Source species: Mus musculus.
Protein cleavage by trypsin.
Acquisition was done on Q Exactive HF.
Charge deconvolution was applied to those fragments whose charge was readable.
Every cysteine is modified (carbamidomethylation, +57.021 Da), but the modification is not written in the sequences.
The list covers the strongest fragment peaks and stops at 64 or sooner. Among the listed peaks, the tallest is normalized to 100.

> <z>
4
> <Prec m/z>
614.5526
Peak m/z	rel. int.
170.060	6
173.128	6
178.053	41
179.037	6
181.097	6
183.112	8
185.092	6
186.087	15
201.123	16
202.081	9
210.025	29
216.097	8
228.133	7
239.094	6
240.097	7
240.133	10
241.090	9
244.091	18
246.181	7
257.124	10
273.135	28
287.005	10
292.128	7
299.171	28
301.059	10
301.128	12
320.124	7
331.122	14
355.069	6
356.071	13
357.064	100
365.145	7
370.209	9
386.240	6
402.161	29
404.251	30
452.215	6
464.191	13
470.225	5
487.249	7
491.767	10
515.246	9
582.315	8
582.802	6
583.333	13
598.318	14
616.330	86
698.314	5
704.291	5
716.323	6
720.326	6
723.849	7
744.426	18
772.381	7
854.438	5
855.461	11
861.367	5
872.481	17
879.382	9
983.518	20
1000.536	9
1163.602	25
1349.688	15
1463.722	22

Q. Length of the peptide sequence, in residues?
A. Its length is 21 residues.

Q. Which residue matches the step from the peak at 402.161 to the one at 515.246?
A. Spacing 113.085 -> leucine or isoleucine (L/I), residue mass 113.084.

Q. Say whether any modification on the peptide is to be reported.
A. The answer is no.

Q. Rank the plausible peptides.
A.
1) ASQDISNYLNWYQQKPDGTVK, probability 0.99

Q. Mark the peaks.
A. 173.128 (internal IS-CO); 183.112 (internal IS-H2O); 201.123 (internal IS); 202.081 (internal SN); 216.097 (internal SQ); 228.133 (internal LN); 244.091 (internal QD); 246.181 (y2); 257.124 (internal QQ); 273.135 (internal NW-CO); 292.128 (internal YQ); 301.128 (internal NW); 331.122 (internal SQD); 365.145 (internal SNY); 386.240 (y4-H2O); 402.161 (b4); 404.251 (y4); 464.191 (internal NWY); 470.225 (internal PDGTV); 487.249 (a5); 491.767 (y9-H2O++); 515.246 (b5); 582.315 (y10++); 598.318 (y6-H2O); 616.330 (y6); 698.314 (b7-H2O); 716.323 (b7); 723.849 (y12-NH3++); 744.426 (y7); 855.461 (y8-NH3); 861.367 (b8-H2O); 872.481 (y8); 879.382 (b8); 983.518 (y9-NH3); 1000.536 (y9); 1163.602 (y10); 1349.688 (y11); 1463.722 (y12)

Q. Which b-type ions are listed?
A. b4, b5, b7 and b8.